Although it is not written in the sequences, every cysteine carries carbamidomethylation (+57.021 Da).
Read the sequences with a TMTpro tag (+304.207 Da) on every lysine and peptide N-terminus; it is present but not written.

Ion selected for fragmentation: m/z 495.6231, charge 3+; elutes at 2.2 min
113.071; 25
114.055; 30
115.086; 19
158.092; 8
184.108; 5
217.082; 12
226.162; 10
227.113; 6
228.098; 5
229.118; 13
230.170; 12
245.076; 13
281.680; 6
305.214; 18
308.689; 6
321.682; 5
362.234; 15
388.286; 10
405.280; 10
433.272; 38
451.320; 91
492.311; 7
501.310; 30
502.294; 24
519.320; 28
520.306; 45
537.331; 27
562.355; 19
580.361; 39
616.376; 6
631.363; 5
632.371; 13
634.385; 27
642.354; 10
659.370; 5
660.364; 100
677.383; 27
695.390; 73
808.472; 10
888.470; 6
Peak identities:
int. DE-CO: 217.082
y1 2+: 226.162
int. ID: 229.118
int. DE: 245.076
y2-H2O 2+: 281.680
cleaved tag: 305.214
b1: 362.234
a2: 405.280
b2: 433.272
y1: 451.320
a3: 492.311
b3-H2O: 502.294
b3: 520.306
y2-H2O: 562.355
y2: 580.361
b4-H2O: 659.370
b4-NH3: 660.364
b4: 677.383
y3: 695.390
y4: 808.472
b6-NH3: 888.470
Likeliest peptide: GASR(cit)IDEK 90%
PTMs: citrullination on R4 | Intensity explained: 68% | Protein's organism: Homo sapiens | Observed mass: 1483.847 Da | Stretches of unproven order: none

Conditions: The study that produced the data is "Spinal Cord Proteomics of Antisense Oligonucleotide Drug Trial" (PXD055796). Organism of origin: Homo sapiens. Sample details: run type: fraction series; material: spinal cord tissue; extract: high-pH reversed-phase peptide fraction; fraction: 60. Digestion: trypsin. Tandem mass spectra were obtained on Orbitrap Astral by means of HCD fragmentation.